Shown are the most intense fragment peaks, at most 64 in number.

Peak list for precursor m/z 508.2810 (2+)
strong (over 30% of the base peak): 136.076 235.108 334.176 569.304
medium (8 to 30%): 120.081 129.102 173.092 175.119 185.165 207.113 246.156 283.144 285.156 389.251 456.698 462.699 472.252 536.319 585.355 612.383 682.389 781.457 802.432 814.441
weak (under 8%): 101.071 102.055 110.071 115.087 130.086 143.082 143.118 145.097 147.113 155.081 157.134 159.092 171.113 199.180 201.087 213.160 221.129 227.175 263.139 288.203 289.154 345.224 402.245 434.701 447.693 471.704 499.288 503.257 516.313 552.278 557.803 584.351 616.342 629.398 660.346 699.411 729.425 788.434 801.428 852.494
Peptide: YAVIPPEAR
Conf.: confident, 99%
Modified residues: none
Elemental formula: C47H74N12O13
Explained intensity: 61%
Bonds covered: 7 of 8
Source protein: 2,3-bisphosphoglycerate-dependent phosphoglycerate mutase (gpmA, A0ABY3H0D2)
Protein positions: 142-150
Species: Streptomyces albidoflavus
Neutral mass: 1014.547 Da
Fragment assignments:
569.304	y(5)
235.108	b(2)
136.076	imm(Y)
334.176	b(3)
285.156	y(5)++
682.389	y(6)
207.113	a(2)
781.457	y(7)
185.165	int(VI-CO)
175.119	y(1)
173.092	int(EA-CO)
246.156	y(2)
472.252	y(4)
201.087	int(EA)
213.160	int(VI)
852.494	y(8)
552.278	y(5)-NH3
102.055	imm(E)
143.118	int(AV-CO)
171.113	int(AV)

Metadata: Cleavage enzyme: trypsin. Fragmentation by HCD; spectra measured on Orbitrap Exploris 480.